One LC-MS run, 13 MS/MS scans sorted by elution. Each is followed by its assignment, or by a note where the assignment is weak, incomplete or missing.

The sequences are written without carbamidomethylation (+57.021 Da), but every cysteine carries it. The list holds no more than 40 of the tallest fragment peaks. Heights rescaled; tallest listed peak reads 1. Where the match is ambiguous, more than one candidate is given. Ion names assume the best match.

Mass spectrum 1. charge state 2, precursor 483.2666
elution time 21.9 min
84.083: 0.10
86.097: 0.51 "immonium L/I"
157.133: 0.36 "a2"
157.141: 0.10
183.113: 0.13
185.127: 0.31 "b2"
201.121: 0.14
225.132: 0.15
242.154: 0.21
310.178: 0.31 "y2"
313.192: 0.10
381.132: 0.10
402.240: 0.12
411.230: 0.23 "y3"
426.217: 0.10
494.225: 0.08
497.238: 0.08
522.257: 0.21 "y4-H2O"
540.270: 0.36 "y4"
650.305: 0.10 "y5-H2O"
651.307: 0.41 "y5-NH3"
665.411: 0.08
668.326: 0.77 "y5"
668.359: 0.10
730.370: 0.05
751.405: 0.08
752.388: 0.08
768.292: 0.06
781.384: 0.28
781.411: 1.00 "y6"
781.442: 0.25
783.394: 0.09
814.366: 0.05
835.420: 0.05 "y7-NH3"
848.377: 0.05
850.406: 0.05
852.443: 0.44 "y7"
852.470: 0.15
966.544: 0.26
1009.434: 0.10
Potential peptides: {"LAIQETYK": 0.99}
Precursor error: -4.4 ppm

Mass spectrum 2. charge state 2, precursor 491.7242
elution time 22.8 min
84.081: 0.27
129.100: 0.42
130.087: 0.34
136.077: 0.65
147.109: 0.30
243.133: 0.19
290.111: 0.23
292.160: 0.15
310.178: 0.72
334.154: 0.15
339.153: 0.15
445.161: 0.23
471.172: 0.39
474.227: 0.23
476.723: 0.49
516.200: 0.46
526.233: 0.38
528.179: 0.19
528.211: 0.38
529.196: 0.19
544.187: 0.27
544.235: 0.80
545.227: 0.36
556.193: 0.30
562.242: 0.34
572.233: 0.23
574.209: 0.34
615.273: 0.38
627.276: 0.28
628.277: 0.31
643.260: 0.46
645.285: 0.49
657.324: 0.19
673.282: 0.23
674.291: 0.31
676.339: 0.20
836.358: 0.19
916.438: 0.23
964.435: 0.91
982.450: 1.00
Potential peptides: not identified

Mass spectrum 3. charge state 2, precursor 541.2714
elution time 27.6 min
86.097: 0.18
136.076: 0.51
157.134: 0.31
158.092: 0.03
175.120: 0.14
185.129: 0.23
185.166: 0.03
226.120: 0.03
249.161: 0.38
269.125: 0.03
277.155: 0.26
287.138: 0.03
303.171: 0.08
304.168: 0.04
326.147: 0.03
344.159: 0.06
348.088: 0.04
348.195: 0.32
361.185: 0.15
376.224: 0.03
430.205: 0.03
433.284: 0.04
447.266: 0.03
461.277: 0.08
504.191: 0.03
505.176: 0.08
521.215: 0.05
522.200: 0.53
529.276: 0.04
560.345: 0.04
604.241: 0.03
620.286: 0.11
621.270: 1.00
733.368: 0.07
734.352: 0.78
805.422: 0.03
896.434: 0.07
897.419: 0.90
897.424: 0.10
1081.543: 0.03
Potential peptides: none found

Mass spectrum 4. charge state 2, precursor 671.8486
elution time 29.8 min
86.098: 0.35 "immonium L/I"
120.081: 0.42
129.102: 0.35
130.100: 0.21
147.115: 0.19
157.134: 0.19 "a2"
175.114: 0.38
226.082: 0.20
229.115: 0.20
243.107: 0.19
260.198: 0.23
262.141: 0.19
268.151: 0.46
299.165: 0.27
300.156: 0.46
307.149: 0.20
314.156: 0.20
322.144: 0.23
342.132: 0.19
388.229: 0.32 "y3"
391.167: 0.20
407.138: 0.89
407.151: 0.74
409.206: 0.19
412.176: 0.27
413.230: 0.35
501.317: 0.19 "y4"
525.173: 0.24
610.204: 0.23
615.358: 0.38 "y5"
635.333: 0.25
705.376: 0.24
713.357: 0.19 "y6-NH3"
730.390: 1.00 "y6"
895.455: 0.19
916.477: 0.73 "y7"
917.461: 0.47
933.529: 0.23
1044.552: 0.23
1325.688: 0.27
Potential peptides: {"LANQWDNLVNR": 0.90}
Precursor error: +2.8 ppm

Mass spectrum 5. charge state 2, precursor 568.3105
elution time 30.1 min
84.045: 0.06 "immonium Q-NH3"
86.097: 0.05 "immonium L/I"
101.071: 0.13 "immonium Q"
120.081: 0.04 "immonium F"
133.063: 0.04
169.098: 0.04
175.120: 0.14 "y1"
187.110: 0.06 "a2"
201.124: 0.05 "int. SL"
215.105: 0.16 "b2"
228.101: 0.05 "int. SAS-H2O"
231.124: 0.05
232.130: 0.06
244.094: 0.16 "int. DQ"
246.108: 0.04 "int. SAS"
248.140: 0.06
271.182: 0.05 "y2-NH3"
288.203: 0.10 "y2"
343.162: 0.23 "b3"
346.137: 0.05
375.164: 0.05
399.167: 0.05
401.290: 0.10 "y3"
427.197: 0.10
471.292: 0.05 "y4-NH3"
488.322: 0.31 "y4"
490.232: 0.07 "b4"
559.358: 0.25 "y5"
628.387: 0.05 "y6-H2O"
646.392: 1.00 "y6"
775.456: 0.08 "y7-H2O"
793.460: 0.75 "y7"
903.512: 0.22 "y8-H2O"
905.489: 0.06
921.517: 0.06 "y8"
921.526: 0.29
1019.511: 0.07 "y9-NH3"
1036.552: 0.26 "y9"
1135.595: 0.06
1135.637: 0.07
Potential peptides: {"VDQFSASLLR": 0.99}
Precursor error: +2.7 ppm

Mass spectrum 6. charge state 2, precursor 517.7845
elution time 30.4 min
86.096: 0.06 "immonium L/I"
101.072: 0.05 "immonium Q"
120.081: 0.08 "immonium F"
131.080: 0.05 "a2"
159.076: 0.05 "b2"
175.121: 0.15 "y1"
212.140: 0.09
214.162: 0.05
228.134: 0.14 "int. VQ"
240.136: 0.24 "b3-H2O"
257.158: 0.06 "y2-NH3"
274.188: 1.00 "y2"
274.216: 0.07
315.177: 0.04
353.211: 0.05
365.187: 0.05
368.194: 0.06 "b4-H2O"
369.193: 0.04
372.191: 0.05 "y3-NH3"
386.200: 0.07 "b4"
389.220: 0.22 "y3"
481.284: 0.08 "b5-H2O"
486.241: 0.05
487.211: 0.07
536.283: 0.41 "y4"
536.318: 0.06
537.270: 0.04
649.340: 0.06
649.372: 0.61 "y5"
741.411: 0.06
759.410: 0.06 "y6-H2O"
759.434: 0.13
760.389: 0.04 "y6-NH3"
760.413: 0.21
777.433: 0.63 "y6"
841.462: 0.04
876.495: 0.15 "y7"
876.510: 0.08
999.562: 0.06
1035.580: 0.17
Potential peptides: {"GTVQLFDVR": 0.99}
Precursor error: -1.2 ppm

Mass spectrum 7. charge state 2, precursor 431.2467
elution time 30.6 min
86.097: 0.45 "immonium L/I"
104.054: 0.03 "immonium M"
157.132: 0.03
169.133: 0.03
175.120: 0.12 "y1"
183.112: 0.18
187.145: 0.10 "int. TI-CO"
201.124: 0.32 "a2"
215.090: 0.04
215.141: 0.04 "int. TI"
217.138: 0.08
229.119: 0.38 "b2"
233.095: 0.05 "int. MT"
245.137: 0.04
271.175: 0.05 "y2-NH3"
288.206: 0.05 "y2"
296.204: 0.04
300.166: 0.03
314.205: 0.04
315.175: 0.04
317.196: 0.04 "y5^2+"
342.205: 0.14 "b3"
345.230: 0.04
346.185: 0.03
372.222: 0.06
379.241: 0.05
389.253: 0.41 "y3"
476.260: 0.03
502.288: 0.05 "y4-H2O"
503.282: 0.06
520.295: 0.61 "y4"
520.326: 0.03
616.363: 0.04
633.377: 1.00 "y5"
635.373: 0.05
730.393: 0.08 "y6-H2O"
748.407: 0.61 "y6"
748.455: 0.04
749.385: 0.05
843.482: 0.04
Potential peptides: {"LDLMTIR": 0.99}
Precursor error: -0.1 ppm

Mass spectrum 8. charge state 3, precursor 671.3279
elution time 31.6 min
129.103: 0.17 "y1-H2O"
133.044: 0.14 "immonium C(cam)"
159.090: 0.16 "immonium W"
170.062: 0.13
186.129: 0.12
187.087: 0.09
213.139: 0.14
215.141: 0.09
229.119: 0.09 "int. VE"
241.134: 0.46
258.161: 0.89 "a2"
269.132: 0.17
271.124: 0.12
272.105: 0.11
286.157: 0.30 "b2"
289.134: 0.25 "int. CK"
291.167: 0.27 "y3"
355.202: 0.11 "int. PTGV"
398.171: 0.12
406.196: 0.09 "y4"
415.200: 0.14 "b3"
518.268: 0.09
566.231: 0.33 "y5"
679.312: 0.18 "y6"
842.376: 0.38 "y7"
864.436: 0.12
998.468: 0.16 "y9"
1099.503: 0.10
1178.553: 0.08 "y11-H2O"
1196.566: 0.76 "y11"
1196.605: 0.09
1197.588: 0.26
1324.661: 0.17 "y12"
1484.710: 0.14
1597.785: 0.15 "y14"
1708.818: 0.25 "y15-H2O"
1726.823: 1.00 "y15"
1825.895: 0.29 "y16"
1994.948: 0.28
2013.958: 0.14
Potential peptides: {"WVEICKPTGVYICDGSK": 0.99}
Precursor error: +3.7 ppm

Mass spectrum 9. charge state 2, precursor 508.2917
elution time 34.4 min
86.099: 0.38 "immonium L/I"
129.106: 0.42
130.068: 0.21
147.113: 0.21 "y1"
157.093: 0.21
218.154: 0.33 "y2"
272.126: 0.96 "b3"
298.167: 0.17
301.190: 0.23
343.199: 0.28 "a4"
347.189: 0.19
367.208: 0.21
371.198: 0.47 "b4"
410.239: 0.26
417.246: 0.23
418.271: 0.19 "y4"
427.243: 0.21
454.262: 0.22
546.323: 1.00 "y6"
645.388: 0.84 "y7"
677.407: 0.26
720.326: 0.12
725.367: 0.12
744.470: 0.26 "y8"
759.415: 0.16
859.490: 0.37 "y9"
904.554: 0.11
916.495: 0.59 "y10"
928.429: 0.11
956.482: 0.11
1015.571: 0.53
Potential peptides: {"VGDVVGASIAK": 0.99}
Precursor error: -2.1 ppm

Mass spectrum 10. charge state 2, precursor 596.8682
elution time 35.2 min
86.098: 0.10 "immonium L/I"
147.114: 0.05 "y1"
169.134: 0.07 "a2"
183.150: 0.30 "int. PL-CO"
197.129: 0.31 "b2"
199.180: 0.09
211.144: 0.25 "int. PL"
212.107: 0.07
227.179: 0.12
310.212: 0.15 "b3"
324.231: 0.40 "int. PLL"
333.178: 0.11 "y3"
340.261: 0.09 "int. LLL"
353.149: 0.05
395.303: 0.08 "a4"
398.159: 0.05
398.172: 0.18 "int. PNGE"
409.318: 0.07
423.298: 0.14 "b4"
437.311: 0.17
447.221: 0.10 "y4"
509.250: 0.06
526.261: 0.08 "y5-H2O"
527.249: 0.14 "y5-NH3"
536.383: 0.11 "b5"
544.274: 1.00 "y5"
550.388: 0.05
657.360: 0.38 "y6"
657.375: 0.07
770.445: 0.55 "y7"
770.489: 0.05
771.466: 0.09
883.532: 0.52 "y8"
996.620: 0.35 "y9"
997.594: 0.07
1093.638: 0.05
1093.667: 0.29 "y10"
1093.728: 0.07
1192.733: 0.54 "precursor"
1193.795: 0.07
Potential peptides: {"VPLLLLPNGEK": 0.99}
Precursor error: -0.7 ppm

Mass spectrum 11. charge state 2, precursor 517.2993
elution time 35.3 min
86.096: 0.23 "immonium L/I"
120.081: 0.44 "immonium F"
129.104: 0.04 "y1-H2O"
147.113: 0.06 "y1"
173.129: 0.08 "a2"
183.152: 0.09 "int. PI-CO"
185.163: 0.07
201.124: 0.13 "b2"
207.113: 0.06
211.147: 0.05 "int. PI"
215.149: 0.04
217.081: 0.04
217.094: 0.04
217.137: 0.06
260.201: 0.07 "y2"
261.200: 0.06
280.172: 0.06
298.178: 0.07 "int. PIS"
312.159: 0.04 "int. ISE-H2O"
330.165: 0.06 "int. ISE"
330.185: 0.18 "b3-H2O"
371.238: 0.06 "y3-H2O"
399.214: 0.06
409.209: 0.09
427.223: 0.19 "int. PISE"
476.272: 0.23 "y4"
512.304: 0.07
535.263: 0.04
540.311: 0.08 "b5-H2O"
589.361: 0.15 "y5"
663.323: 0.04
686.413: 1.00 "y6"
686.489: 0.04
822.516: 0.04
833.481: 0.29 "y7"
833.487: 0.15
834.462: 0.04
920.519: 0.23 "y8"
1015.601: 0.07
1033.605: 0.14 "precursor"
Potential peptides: {"LSFPISELK": 0.99}
Precursor error: -1.5 ppm

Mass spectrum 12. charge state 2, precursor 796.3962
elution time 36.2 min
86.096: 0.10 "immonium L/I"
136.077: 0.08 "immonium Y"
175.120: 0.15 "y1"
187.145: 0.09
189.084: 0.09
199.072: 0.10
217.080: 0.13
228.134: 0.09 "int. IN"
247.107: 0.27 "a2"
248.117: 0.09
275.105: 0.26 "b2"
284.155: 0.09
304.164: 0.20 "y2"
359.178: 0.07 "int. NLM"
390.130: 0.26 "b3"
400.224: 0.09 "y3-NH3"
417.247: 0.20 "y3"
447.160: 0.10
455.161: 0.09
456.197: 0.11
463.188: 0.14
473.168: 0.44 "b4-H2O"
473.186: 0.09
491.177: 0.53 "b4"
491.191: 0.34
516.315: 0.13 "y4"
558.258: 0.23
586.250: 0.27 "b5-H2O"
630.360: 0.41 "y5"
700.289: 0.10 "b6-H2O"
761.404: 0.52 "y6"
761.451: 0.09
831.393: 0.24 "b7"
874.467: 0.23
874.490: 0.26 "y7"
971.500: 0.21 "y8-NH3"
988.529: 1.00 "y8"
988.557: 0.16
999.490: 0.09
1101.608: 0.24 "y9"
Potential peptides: {"(pyro)-QYDTINLMNVLER": 0.99}
Precursor error: +4.2 ppm

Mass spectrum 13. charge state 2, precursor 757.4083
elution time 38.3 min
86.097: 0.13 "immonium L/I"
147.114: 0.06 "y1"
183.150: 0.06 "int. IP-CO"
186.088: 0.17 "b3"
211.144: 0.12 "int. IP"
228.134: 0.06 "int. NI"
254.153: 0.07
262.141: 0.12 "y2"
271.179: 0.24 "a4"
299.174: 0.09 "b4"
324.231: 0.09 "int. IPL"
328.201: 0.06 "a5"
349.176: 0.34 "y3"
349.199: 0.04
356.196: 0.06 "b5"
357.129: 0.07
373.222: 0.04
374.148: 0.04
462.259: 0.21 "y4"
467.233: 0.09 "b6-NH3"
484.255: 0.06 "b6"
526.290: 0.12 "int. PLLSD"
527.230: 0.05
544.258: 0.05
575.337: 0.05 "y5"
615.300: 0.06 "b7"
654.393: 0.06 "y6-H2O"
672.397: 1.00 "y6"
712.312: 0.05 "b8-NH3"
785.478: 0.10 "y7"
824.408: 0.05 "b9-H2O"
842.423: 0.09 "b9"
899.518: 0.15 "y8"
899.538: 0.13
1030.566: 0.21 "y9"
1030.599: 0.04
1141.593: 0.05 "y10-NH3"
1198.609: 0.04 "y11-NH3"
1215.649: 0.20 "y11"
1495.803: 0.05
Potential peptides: {"AGGLGQMNIPLLSDK": 0.99}
Precursor error: +3.3 ppm

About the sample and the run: The sample derives from Schistosoma haematobium. First in-depth proteomic characterisation of Schistosoma haematobium extracts that interact with the host: adult excretory/secretory products, adult tegument, egg excretory/secretory products and soluble egg antigens. Adult ES, tegument and egg ES were fractionated by OFFGEL electrophoresis into 24 fractions per replicate, while soluble egg antigen samples were digested in solution; numbers of replicates differ between extracts. Sample details: run type: fraction series; strain: Egyptian strain; extract: OFFGEL fraction, trypsin digest; fraction: 11. Proteolysis was carried out with trypsin. MS used: TripleTOF 5600.